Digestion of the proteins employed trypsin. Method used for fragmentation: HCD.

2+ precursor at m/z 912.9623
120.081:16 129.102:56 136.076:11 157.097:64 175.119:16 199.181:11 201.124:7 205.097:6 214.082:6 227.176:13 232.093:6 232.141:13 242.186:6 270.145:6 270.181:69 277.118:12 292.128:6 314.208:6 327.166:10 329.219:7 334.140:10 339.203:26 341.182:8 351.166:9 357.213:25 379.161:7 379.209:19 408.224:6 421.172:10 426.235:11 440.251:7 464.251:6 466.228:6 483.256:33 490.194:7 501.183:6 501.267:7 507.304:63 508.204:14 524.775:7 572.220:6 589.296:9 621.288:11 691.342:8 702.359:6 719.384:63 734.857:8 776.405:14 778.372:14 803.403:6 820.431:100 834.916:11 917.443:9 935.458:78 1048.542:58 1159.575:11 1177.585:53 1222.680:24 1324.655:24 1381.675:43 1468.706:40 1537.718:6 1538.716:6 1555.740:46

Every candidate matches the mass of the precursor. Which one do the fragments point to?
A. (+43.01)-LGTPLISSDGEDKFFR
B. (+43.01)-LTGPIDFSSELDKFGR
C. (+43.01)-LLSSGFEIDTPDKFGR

Candidate C, (+43.01)-LLSSGFEIDTPDKFGR. A count of matched b and y ions gives 3 for A, 6 for B and 23 for C.

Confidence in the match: 0.99
Fragment annotation: 120.08 (Imm-F), 129.10 (a(1)), 157.10 (b(1)), 175.12 (y(1)), 201.12 (LS internal), 205.10 (GF internal), 214.08 (SSG-H2O internal), 232.09 (SSG internal), 232.14 (y(2)), 242.19 (a(2)), 270.18 (b(2)), 277.12 (FE internal), 292.13 (SGF internal), 329.22 (a(3)), 334.14 (GFE internal), 339.20 (b(3)-H2O), 341.18 (PDK internal), 357.21 (b(3)), 379.16 (SSGF internal), 379.21 (y(3)), 421.17 (SGFE internal), 426.24 (b(4)-H2O), 483.26 (b(5)-H2O), 501.27 (b(5)), 507.30 (y(4)), 524.78 (y(9)^2+), 589.30 (y(10)^2+), 691.34 (y(12)^2+), 702.36 (y(6)-NH3), 719.38 (y(6)), 734.86 (y(13)^2+), 778.37 (y(14)^2+), 803.40 (y(7)-NH3), 820.43 (y(7)), 834.92 (y(15)^2+), 917.44 (y(8)-H2O), 935.46 (y(8)), 1048.54 (y(9)), 1159.58 (y(10)-H2O), 1177.59 (y(10)), 1324.66 (y(11)), 1381.68 (y(12)), 1468.71 (y(13)), 1537.72 (y(14)-H2O), 1538.72 (y(14)-NH3), 1555.74 (y(14))